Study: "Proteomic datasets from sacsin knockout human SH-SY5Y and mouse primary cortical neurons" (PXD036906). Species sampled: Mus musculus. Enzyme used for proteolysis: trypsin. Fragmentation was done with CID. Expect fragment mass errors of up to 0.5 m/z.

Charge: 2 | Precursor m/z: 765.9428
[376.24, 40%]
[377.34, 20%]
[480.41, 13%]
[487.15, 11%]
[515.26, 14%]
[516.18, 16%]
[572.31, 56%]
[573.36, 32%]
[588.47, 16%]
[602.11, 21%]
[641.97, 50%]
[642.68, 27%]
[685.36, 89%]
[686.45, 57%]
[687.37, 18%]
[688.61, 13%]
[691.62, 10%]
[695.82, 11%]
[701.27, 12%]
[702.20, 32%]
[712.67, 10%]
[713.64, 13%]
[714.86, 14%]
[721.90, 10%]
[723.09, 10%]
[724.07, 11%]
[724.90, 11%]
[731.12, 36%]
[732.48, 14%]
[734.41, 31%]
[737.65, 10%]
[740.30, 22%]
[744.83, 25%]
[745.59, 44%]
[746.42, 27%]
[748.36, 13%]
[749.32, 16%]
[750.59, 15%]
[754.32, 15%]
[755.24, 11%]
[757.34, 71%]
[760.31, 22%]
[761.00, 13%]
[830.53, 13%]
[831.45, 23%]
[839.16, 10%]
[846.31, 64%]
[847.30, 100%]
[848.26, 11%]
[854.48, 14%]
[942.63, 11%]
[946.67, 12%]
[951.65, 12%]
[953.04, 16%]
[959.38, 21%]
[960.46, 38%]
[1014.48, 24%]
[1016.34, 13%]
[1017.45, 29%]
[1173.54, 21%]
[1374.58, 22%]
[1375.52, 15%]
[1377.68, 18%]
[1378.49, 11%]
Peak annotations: y(1) 376.24; a(3) 487.15; b(3) 515.26; y(3) 572.31; b(4) 602.11; y(4) 685.36; prec-H2O++ 757.34; b(6) 846.31; b(7) 959.38; y(7) 1016.34
What it could be:
* (tmt)-EGVSEDLPVK(tmt) - secure, 99%
Monoisotopic mass: 1529.8707 Da
Mass error: +0.2 ppm
Bonds covered: 5 of 9
Protein: E3 ubiquitin-protein ligase MYCBP2 (Mycbp2, Q7TPH6)
Neutral mass: 1529.871 Da
Order taken from the database: E1-V3, E5-D6, P8-V9